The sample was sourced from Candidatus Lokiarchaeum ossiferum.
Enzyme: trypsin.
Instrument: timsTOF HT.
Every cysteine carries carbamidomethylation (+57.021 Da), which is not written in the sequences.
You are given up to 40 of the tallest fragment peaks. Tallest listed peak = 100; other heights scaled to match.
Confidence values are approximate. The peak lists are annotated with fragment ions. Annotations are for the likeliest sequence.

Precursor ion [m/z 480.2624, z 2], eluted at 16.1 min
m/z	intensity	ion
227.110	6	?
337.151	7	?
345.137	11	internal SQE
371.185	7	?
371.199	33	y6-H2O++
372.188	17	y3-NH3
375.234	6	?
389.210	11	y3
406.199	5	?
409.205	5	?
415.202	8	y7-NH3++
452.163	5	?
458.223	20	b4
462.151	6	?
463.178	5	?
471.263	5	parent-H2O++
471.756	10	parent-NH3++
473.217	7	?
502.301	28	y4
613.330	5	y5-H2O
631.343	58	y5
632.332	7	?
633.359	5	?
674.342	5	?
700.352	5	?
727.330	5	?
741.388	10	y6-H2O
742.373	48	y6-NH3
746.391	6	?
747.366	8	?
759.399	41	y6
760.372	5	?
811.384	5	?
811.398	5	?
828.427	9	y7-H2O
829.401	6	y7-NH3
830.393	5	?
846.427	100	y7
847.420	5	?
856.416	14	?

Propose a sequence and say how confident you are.
LSQEIQNK
Chance of being right: 0.99

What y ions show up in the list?
y3, y4, y5, y6 and y7.

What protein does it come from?
Tetratricopeptide repeat protein (NEF87_004034, A0ABY6HYW2), residues 1724 to 1731.

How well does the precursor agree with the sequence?
The computed m/z is 480.2615; the error is therefore +2.0 ppm.